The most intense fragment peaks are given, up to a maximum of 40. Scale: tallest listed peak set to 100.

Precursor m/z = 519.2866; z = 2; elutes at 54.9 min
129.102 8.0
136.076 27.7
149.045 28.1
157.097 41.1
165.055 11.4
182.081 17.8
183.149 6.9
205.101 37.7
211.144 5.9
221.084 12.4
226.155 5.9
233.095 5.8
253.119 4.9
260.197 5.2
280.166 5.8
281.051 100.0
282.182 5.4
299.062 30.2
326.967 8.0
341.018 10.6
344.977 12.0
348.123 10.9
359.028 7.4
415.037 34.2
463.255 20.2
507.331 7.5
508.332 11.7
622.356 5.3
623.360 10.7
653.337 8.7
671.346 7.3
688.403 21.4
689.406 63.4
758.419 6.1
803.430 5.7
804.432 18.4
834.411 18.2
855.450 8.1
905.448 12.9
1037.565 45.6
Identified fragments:
260.20  y2
1037.57  precursor
Leading candidate: [Gln->pyro-Glu]-QETSVIHKI (prob. 45%); or something else (prob. 55%)
Neutral mass: 1036.559 Da
Apparently also in the isolation window: TMDPKPLAY/2 at m/z 518.26, with y1 182.08, b2 233.10, y2 253.12, b3 348.12, y4 463.26, y6 688.40, y7 803.43

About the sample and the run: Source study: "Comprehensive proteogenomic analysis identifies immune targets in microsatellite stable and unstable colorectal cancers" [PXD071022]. The sample comes from Homo sapiens. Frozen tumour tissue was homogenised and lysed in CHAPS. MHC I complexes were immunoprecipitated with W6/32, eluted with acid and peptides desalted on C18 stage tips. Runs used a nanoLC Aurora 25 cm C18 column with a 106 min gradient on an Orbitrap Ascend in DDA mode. Prep note: protease digestion skipped. The data come from Orbitrap Ascend.